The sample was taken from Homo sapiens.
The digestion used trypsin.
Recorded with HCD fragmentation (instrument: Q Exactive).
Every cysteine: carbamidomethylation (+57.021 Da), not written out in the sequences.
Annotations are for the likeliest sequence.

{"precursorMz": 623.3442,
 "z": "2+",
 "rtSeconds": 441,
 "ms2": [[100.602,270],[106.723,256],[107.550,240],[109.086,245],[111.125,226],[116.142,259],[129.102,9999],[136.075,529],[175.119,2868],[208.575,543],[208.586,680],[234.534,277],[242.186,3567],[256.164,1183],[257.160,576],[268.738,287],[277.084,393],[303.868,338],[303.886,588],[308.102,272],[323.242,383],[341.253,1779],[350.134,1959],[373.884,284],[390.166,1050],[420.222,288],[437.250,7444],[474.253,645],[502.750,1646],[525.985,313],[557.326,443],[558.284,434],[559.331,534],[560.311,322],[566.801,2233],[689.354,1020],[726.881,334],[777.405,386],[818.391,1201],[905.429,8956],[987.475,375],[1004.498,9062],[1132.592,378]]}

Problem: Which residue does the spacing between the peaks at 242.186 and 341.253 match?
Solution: The gap amounts to 99.067; the matching residue is valine (V) at residue mass 99.068.

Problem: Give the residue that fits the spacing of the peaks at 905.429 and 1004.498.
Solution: Spacing 99.069 -> valine (V), residue mass 99.068.

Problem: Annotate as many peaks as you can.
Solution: y1 +R = 175.119, y4 +EKQ = 560.311, y5 +E = 689.354, y6 +E = 818.391, y7 +S = 905.429, y8 +V = 1004.498, y8 2+ = 502.750, y9 +K = 1132.592, y9 2+ = 566.801, b2 +LK = 242.186, b3 +V = 341.253, b5 +SE = 557.326, y8-NH3 = 987.475, y9-NH3 2+ = 558.284, b3-H2O = 323.242, int KQ = 257.160

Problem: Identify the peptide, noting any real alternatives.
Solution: {"LKVSEEEKQR": "99%"}

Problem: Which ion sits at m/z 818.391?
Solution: The peak at m/z 818.391 is assigned to y6, which represents the last 6 residues (EEEKQR), charge 1+.

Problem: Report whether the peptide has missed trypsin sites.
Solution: 2 altogether: after K2 and K8.

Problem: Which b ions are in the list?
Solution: b2, b3 and b5.